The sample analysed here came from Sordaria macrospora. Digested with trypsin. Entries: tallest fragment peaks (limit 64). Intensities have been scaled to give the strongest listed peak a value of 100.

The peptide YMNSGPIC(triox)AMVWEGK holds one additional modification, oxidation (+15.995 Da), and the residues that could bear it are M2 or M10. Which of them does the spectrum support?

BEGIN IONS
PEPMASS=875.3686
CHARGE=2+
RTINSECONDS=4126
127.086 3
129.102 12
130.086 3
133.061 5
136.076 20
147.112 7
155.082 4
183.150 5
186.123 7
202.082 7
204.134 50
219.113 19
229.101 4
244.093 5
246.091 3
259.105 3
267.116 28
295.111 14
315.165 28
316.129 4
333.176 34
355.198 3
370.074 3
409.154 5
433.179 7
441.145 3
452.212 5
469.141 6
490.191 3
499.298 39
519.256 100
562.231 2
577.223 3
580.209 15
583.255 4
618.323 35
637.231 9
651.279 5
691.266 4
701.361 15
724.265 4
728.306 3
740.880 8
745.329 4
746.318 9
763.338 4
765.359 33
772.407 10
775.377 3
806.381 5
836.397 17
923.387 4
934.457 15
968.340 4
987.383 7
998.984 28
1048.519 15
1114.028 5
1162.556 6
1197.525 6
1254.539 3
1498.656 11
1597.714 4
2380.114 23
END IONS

M10 carries the modification: YMNSGPIC(triox)AM(ox)VWEGK. The fragment evidence, b2 at 295.111, y6 at 765.359 and y7 at 836.397, agrees with M10 but not with M2.

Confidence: fairly confident
Ion assignments: 147.112 y1, 204.134 y2, 333.176 y3, 519.256 y4, 618.323 y5, 765.359 y6, 836.397 y7, 987.383 y8, 1197.525 y10, 1254.539 y11, 728.306 y13^2, 295.111 b2, 409.154 b3, 763.338 b7, 129.102 y1-18, 130.086 y1-17, 186.123 y2-18, 315.165 y3-18, 701.361 y6-64, 923.387 y8-64, 745.329 b7-18, 746.318 b7-17, 968.340 b9-17, 267.116 a2, 127.086 internal GP-28, 155.082 internal GP, 202.082 internal NS, 246.091 internal MN, 259.105 internal NSG, 316.129 internal WE, 355.198 internal SGPI, 370.074 internal C(triox)AM(ox), 469.141 internal C(triox)AM(ox)V, 562.231 internal M(ox)VWE, 580.209 internal PIC(triox)AM(ox), 136.076 Y immonium